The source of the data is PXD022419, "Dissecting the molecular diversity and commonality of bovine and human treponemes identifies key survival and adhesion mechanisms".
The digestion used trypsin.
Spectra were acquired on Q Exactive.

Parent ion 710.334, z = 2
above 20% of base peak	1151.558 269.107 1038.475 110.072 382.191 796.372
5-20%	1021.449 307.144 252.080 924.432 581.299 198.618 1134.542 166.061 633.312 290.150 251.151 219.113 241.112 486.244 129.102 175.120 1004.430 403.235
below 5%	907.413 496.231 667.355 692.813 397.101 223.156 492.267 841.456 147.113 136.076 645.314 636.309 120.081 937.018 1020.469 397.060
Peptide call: MHLNQYFSHSR [99%]
Elemental formula: C62H90N20O17S
Bond coverage: 8 of 10
From protein: PilZ domain-containing protein (FUT82_13145, A0A0B7GVR4)
Observed mass: 1418.653 Da
Order taken from the database: M1-H2, H9-S10
Marked peaks: 1151.558 y9, 269.107 b2, 1038.475 y8, 110.072 Imm-H, 382.191 b3, 796.372 y6, 1021.449 b8, 924.432 y7, 1134.542 y9-NH3, 633.312 y5, 251.151 int(HL), 241.112 a2, 486.244 y4, 175.120 y1, 1004.430 b8-NH3, 907.413 y7-NH3, 496.231 b4, 223.156 int(HL-CO), 136.076 Imm-Y, 636.309 y10-NH3++, 120.081 Imm-F, 1020.469 y8-H2O